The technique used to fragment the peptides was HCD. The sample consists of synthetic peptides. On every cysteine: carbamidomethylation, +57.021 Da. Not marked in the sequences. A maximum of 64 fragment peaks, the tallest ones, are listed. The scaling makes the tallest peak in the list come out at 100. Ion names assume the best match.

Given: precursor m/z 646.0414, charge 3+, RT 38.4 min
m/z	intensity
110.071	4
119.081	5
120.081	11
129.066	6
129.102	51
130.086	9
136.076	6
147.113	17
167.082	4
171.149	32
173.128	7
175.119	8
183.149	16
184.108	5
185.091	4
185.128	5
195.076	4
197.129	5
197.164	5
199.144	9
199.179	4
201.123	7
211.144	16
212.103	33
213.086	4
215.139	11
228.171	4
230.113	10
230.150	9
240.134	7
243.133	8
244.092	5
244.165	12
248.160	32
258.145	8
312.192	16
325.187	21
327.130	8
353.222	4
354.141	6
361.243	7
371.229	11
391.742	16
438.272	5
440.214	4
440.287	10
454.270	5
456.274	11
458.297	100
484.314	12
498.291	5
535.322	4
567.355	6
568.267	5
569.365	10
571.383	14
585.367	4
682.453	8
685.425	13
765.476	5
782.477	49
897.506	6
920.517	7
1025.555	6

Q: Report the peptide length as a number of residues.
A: 18 amino acid residues.

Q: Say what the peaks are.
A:
  147.11 y_1
  248.16 y_2
  361.24 y_3
  458.30 y_4
  571.38 y_5
  685.43 y_6
  782.48 y_7
  391.74 y_7++
  897.51 y_8
  1025.56 y_10
  199.14 b_2
  569.37 b_5
  682.45 b_6
  129.10 y_1-H2O
  130.09 y_1-NH3
  230.15 y_2-H2O
  440.29 y_4-H2O
  438.27 b_4-H2O
  171.15 a_2
  129.07 internal-GA
  183.15 internal-LP-CO
  184.11 internal-PN-CO
  185.09 internal-DP-CO
  197.13 internal-LT-H2O
  211.14 internal-LP
  212.10 internal-PN
  213.09 internal-DP
  215.14 internal-LT
  228.17 internal-VK
  230.11 internal-TQ
  240.13 internal-KE-H2O
  243.13 internal-EL
  244.09 internal-GAD
  258.15 internal-KE
  312.19 internal-PLT
  325.19 internal-PNL
  327.13 internal-DPN
  371.23 internal-KEL
  440.21 internal-DPNL
  484.31 internal-KELL
  535.32 internal-PNLPL

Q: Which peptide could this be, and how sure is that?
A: VVKELLTQGADPNLPLTK [high, 99%]